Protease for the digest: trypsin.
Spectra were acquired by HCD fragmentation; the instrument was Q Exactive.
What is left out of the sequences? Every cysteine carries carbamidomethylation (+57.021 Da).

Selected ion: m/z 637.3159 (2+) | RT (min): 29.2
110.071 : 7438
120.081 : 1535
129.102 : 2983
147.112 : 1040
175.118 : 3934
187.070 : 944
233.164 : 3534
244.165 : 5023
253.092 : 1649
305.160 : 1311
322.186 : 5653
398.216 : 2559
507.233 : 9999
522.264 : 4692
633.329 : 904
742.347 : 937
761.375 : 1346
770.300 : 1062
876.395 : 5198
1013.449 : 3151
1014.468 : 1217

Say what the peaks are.
507.23 y(9)^2, 110.07 imm H, 876.40 y(8), 244.17 y(2), 233.16 a(2), 1013.45 y(9), 129.10 y(1)-18, 398.22 b(3), 253.09 internal-HD, 120.08 imm F, 761.38 y(7), 147.11 y(1), 742.35 b(6)

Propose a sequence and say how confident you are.
  FIHDQTSSNPK (prob. 0.90)

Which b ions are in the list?
b3 and b6.

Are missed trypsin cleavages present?
None were missed.